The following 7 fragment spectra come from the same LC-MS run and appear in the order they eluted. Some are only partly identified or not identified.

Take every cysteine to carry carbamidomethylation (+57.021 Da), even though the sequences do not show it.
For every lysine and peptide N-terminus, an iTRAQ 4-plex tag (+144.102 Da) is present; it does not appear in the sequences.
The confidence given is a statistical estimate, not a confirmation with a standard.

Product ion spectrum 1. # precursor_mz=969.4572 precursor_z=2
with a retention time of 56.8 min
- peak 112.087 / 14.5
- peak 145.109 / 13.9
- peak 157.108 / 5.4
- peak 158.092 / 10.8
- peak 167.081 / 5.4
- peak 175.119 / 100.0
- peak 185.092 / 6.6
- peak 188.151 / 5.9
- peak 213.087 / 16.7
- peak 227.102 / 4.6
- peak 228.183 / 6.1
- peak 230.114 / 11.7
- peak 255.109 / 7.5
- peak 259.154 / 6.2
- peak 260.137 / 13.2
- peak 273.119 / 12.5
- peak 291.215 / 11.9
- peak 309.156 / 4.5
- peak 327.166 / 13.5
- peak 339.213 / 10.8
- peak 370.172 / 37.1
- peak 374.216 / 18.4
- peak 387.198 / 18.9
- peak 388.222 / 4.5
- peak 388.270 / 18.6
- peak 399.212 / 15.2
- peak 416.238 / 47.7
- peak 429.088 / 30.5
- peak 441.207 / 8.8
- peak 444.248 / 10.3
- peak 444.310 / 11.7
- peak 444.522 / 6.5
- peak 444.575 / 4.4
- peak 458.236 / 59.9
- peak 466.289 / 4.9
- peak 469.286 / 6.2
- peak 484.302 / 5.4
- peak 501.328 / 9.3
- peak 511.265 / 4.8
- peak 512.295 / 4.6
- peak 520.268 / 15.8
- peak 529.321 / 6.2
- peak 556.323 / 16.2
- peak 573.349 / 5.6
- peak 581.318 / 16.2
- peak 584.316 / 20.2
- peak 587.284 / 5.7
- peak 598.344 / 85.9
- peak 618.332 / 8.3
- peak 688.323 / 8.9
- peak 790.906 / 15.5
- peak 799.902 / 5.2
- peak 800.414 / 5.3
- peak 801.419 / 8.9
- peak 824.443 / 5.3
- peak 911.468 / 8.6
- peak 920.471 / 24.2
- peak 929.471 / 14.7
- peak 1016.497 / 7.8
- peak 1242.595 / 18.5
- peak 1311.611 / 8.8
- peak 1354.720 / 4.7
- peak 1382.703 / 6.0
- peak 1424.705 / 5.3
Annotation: 175.119 = y1+ +R; 387.198 = y3+ +PD; 458.236 = y4+ +A; 587.284 = y5+ +E; 688.323 = y6+ +T; 801.419 = y7+ +L; 929.471 = y8+ +Q; 1016.497 = y9+ +S; 1242.595 = y11+ +PE; 260.137 = b1+ +D; 416.238 = b2+ +R; 529.321 = b3+ +L; 157.108 = y1-H2O+; 158.092 = y1-NH3+; 273.119 = y2-NH3+; 370.172 = y3-NH3+; 441.207 = y4-NH3+; 1311.611 = y12-H3PO4+; 1424.705 = y13-H3PO4+; 790.906 = y14-H3PO4++; 399.212 = b2-NH3+; 512.295 = b3-NH3+; 598.344 = b4-H3PO4+; 824.443 = b6-H3PO4+; 911.468 = b7-H3PO4+; 520.268 = b8-H3PO4++; 1382.703 = b11-H3PO4+; 501.328 = a3+; 920.471 = parent-H3PO4++; 185.092 = int. PD-CO; 213.087 = int. PD; 227.102 = int. PE; 112.087 = imm(R-NH3); 145.109 = whole tag
Candidate: DRLS(+79.97)PESQLTEAPDR 0.99
Calculated monoisotopic mass: 1936.9013 Da
Error: -0.8 ppm
Share of listed intensity explained: 69%
Order not fixed by the main ion series: P5-E6, P13-D14

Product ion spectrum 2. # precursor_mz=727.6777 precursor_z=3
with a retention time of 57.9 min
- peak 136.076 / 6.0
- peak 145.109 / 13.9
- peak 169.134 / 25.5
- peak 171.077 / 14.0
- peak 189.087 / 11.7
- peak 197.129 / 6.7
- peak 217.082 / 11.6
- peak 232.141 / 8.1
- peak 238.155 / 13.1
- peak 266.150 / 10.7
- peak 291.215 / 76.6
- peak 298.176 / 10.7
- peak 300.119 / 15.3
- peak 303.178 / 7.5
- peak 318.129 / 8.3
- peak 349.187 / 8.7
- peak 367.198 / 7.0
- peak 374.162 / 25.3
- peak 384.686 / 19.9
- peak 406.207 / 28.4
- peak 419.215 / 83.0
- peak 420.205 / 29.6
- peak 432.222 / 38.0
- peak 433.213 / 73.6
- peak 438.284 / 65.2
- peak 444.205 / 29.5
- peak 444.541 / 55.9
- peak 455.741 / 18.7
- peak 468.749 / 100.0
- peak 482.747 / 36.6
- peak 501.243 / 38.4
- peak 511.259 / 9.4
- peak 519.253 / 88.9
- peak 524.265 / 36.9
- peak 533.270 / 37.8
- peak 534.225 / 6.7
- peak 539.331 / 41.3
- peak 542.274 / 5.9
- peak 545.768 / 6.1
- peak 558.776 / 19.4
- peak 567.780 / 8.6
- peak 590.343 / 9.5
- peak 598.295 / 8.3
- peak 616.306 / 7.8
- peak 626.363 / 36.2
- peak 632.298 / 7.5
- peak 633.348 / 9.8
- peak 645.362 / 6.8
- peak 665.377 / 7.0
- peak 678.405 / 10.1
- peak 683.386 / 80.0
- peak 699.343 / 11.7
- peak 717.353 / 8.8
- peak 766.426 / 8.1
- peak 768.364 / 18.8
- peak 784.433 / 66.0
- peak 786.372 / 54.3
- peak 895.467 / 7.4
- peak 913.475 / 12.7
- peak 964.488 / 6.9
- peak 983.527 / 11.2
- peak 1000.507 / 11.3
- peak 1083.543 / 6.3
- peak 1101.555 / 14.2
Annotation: 291.215 = y1+ +K; 438.284 = y2+ +F; 539.331 = y3+ +T; 626.363 = y4+ +S; 683.386 = y5+ +G; 784.433 = y6+ +T; 913.475 = y7+ +E; 1000.507 = y8+ +S; 1101.555 = y9+ +T; 232.141 = b1+ +S; 303.178 = b2+ +A; 432.222 = b3+ +E; 519.253 = b4+ +S; 616.306 = b5+ +P; 717.353 = b6+ +T; 665.377 = y5-H2O+; 766.426 = y6-H2O+; 895.467 = y7-H2O+; 542.274 = y9-H2O++; 501.243 = b4-H2O+; 598.295 = b5-H2O+; 699.343 = b6-H2O+; 786.372 = b7-H3PO4+; 1083.543 = b10-H3PO4+; 169.134 = int. PV-CO; 171.077 = int. TS-H2O; 189.087 = int. TS; 197.129 = int. PV; 217.082 = int. ES; 298.176 = int. PVT; 300.119 = int. TSE-H2O; 318.129 = int. TSE; 145.109 = whole tag
Candidate: SAESPTS(+79.97)PVTSETGSTFK 0.95
Calculated monoisotopic mass: 2180.0130 Da
Error: -0.8 ppm
Share of listed intensity explained: 52%
Order not fixed by the main ion series: S7-V9

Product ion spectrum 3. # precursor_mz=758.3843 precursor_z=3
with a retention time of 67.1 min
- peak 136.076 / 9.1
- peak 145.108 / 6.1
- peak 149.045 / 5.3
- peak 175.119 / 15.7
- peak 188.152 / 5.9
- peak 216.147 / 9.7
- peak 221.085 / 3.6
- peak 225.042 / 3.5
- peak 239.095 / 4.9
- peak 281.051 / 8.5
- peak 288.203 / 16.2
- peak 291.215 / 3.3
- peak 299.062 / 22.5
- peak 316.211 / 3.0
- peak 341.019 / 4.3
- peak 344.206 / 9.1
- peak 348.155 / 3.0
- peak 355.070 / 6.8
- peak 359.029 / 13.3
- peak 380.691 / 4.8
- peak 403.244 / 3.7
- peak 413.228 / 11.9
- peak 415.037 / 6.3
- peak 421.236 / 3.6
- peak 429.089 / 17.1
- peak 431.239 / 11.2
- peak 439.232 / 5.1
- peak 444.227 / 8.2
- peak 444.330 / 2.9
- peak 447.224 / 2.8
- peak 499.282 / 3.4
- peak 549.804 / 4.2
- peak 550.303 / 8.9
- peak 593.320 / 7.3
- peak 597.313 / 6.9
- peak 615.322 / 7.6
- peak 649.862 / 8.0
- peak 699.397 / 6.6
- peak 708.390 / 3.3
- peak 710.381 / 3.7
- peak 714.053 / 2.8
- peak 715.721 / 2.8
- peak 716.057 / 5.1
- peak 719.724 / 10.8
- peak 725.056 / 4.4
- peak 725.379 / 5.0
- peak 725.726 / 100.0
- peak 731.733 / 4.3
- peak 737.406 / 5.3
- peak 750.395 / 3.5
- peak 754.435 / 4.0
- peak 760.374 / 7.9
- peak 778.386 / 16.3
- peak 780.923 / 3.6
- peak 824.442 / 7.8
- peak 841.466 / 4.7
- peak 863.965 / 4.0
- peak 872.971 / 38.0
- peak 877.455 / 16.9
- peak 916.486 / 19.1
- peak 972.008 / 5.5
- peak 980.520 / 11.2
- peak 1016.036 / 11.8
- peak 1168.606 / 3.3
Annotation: 175.119 = y1+ +R; 288.203 = y2+ +L; 216.147 = b1+ +A; 344.206 = b2+ +Q; 431.239 = b3+ +S; 615.322 = b5+ +PS; 778.386 = b6+ +Y; 877.455 = b7+ +V; 754.435 = y7-H3PO4+; 841.466 = y8-H3PO4+; 421.236 = y8-H3PO4++; 499.282 = y10-H3PO4++; 549.804 = y11-H3PO4++; 593.320 = y12-H3PO4++; 649.862 = y13-H3PO4++; 699.397 = y14-H3PO4++; 780.923 = y15-H3PO4++; 824.442 = y16-H3PO4++; 916.486 = y18-H3PO4++; 980.520 = y19-H3PO4++; 413.228 = b3-H2O+; 597.313 = b5-H2O+; 760.374 = b6-H2O+; 188.152 = a1+; 316.211 = a2+; 403.244 = a3+; 750.395 = a6+; 725.726 = parent-H3PO4+++; 348.155 = int. PSY; 447.224 = int. PSYV; 136.076 = imm(Y); 145.108 = whole tag
Candidate: AQSPSYVISTGVSPSRGS(+79.97)LR 0.45; alternatively AQSPSYVISTGVS(+79.97)PSRGSLR 0.25; alternatively AQSPSYVISTGVSPS(+79.97)RGSLR 0.25

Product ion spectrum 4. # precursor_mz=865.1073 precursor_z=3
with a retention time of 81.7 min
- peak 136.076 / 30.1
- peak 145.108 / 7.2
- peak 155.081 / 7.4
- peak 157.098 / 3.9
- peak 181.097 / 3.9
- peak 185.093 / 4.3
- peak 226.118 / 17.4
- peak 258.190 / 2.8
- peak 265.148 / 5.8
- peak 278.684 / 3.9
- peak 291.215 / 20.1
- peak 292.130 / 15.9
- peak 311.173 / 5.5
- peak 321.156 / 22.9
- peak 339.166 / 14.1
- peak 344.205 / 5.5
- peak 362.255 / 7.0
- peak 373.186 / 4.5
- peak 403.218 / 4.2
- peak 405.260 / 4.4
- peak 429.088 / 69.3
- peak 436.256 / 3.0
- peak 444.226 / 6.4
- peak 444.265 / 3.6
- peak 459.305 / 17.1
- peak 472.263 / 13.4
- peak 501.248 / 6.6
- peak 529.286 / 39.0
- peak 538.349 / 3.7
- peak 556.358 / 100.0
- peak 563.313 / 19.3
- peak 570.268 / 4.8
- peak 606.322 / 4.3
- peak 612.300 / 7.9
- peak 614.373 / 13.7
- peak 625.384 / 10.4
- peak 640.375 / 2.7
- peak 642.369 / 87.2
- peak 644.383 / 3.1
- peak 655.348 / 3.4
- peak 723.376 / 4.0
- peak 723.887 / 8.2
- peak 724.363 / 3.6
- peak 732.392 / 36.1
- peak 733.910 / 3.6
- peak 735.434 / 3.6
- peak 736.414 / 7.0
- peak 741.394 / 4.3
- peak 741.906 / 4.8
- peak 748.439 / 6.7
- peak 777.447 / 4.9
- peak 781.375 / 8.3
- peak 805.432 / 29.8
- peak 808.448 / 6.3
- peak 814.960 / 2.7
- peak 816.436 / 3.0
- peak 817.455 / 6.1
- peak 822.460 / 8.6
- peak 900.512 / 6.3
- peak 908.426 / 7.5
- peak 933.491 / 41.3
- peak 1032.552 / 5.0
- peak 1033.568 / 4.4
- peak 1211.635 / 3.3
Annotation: 291.215 = y1+ +K; 362.255 = y2+ +A; 459.305 = y3+ +P; 556.358 = y4+ +P; 278.684 = y4++; 612.300 = y9++; 781.375 = y13++; 344.205 = b2+ +AQ; 472.263 = b3+ +Q; 529.286 = b4+ +G; 642.369 = b5+ +L; 805.432 = b6+ +Y; 933.491 = b7+ +Q; 1032.552 = b8+ +V; 538.349 = y4-H2O+; 625.384 = y5-H3PO4+; 900.512 = y7-H3PO4+; 563.313 = y9-H3PO4++; 732.392 = y13-H3PO4++; 444.265 = a3+; 614.373 = a5+; 777.447 = a6+; 155.081 = int. PG; 157.098 = int. PS-CO; 185.093 = int. PS; 226.118 = int. PQ; 292.130 = int. YQ; 339.166 = int. PGPS; 373.186 = int. PQF; 501.248 = int. PQFQ; 136.076 = imm(Y); 145.108 = whole tag; 1033.568 = b8+ isotope
Candidate: AQQGLYQVPGPSPQFQS(+79.97)PPAK 0.99
Calculated monoisotopic mass: 2592.2981 Da
Error: +0.8 ppm
Share of listed intensity explained: 72%
Order not fixed by the main ion series: A1-Q2, P9-S12, P13-S17

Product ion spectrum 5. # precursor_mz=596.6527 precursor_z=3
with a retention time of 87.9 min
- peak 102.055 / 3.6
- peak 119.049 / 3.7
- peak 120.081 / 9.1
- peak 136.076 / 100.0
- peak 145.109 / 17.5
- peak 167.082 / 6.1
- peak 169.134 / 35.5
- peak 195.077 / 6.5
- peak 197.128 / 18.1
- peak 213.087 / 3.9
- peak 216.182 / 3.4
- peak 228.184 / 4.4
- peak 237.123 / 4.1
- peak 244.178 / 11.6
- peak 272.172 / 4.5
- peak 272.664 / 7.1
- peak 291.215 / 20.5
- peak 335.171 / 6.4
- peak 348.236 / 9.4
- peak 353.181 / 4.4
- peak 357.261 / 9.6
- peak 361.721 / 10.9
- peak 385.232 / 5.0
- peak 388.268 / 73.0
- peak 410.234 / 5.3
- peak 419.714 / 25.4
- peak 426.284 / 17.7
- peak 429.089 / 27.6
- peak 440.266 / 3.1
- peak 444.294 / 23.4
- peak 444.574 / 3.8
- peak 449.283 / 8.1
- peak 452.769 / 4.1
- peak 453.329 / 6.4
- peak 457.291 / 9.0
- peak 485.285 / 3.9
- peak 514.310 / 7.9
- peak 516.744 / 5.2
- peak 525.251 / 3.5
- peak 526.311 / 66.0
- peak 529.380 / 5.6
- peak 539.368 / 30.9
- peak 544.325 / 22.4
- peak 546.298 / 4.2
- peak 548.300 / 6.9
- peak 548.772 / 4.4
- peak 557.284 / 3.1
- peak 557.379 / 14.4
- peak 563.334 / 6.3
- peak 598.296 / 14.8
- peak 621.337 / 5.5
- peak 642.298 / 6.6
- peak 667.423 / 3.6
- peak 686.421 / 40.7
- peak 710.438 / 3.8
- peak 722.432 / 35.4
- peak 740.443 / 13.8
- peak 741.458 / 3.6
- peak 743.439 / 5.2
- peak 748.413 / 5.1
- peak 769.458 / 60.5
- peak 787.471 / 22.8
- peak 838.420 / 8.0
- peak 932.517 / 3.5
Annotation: 291.215 = y1+ +K; 388.268 = y2+ +P; 642.298 = y4+ +SS(+79.97); 838.420 = y6+ +PV; 419.714 = y6++; 244.178 = b1+ +V; 357.261 = b2+ +L; 444.294 = b3+ +S; 557.379 = b4+ +L; 686.421 = b5+ +E; 787.471 = b6+ +T; 457.291 = y3-H3PO4+; 544.325 = y4-H3PO4+; 272.664 = y4-H3PO4++; 740.443 = y6-H3PO4+; 426.284 = b3-H2O+; 539.368 = b4-H2O+; 769.458 = b6-H2O+; 932.517 = b7-H2O+; 216.182 = a1+; 529.380 = a4+; 169.134 = int. PV-CO; 197.128 = int. PV; 102.055 = imm(E); 136.076 = imm(Y); 145.109 = whole tag; 741.458 = y6-H3PO4+ isotope
Candidate: VLSLETYPVSS(+79.97)PK 0.90; alternatively VLSLETYPVS(+79.97)SPK 0.10
Calculated monoisotopic mass: 1786.9362 Da
Error: +0.1 ppm
Share of listed intensity explained: 65%
Order not fixed by the main ion series: P8-V9, S10-S11

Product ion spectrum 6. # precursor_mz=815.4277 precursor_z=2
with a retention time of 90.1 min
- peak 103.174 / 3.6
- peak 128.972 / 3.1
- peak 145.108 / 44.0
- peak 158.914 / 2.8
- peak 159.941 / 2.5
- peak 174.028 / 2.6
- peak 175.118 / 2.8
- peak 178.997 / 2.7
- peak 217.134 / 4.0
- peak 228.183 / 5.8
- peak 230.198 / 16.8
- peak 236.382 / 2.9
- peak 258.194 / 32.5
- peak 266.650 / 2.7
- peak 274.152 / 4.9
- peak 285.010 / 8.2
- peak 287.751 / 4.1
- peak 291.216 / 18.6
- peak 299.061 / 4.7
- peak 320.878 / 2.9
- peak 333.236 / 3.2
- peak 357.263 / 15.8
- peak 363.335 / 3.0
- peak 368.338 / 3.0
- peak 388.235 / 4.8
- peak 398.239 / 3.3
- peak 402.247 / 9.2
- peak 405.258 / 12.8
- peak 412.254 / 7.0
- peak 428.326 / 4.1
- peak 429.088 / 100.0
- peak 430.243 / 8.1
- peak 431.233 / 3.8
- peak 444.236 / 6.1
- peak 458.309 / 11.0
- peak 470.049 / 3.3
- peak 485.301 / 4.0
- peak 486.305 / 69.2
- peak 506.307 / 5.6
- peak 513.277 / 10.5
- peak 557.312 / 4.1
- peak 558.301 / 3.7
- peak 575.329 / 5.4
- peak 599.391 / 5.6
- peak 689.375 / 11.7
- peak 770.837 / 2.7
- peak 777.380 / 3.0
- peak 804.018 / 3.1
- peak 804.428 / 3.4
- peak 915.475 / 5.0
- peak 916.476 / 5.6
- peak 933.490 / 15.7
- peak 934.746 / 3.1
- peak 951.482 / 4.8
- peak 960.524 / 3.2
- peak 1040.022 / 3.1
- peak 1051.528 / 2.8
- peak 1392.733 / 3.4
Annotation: 291.216 = y1+ +K; 405.258 = y2+ +N; 506.307 = y3+ +T; 258.194 = b1+ +I; 357.263 = b2+ +V; 486.305 = b3+ +E; 599.391 = b4+ +I; 388.235 = y2-NH3+; 575.329 = y4-H3PO4+; 689.375 = y5-H3PO4+; 933.490 = y7-H3PO4+; 230.198 = a1+; 458.309 = a3+; 145.108 = whole tag
Candidate: IVEIPFNS(+79.97)TNK 0.95
Calculated monoisotopic mass: 1628.8419 Da
Error: -0.6 ppm
Share of listed intensity explained: 49%
Order not fixed by the main ion series: P5-S8

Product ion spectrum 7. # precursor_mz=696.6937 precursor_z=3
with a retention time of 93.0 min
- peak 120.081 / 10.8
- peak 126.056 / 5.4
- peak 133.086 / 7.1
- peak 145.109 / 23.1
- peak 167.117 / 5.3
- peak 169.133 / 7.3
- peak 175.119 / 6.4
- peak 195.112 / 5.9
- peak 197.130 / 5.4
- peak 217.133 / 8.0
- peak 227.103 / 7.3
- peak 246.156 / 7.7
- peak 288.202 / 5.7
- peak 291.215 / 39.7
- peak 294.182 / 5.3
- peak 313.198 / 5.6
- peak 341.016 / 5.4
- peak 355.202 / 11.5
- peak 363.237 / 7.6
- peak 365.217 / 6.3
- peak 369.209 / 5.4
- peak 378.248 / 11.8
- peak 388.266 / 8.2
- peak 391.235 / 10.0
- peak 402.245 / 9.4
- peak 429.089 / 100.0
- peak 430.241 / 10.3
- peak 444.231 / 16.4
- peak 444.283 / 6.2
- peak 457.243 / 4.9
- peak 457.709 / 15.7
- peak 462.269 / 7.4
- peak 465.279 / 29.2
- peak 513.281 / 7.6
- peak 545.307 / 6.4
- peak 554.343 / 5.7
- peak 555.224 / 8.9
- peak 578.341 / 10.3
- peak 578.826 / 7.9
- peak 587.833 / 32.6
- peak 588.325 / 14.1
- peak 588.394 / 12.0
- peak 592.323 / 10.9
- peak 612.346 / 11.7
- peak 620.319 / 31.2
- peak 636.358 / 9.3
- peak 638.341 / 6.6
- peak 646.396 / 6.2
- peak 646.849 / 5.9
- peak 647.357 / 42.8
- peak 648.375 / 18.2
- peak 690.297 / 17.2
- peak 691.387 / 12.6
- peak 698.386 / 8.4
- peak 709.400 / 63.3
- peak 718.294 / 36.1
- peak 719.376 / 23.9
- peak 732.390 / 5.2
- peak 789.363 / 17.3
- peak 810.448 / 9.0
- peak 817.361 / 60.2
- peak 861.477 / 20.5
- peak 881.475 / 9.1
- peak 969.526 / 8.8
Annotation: 291.215 = y1+ +K; 378.248 = y2+ +S; 465.279 = y3+ +S; 612.346 = y4+ +F; 709.400 = y5+ +P; 355.202 = y5++; 810.448 = y6+ +T; 881.475 = y7+ +A; 587.833 = y10++ +PPV; 636.358 = y11++ +P; 555.224 = b4+; 718.294 = b5+ +Y; 817.361 = b6+ +V; 691.387 = y5-H2O+; 578.826 = y10-H2O++; 313.198 = b2-H3PO4+; 620.319 = b5-H3PO4+; 719.376 = b6-H3PO4+; 690.297 = a5+; 789.363 = a6+; 167.117 = int. PP-CO; 169.133 = int. VP-CO; 195.112 = int. PP; 197.130 = int. VP; 294.182 = int. VPP; 365.217 = int. PPVA; 369.209 = int. PVAT; 391.235 = int. VPPP; 457.243 = int. YVPP; 462.269 = int. PPPVA; 120.081 = imm(F); 145.109 = whole tag; 588.325 = y10++ isotope
Candidate: VS(+79.97)SGYVPPPVATPFSSK 0.75; alternatively VSS(+79.97)GYVPPPVATPFSSK 0.25

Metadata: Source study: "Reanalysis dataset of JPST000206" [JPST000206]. Organism of origin: Homo sapiens. Sample conditions: strain: HCT116; material: cells; extract: IMAC phosphopeptide enrichment; itraq mix: metastatic clone (116, 117) and non-metastatic parent clone (114, 115). Enzyme: trypsin. Acquisition was done on LTQ Orbitrap Velos.